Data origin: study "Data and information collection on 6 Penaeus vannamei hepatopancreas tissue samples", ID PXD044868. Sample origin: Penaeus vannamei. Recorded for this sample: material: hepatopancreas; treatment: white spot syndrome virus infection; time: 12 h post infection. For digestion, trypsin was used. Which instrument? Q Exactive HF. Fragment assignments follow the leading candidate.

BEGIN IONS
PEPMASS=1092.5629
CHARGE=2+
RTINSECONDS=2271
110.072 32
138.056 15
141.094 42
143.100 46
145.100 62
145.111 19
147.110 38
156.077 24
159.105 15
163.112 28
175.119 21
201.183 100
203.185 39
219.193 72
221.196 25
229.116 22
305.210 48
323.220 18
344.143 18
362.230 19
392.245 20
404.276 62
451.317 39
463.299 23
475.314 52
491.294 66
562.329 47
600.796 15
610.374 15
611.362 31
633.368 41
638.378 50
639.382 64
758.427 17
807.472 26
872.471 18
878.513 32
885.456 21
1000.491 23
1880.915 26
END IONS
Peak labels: 110.07 Imm-H, 451.32 y_1, 463.30 a_1, 491.29 b_1, 562.33 b_2, 633.37 b_3, 758.43 y_3, 872.47 y_4, 885.46 b_5, 1000.49 b_6
Match: [iTRAQ8plex]-WAAHDDAQLNFC[Carbamidomethyl]K[iTRAQ8plex]
Confidence: near certain, 99%
Also possible: -
Elemental formula: C83[13C]14H146N26[15N]2O27S; Monoisotopic mass: 2183.1043 Da; Backbone bonds with an ion: 8 of 12; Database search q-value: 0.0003; Precursor neutral mass: 2183.111 Da; Order not shown by the fragments: H4-D5, A7-L9, F11-C12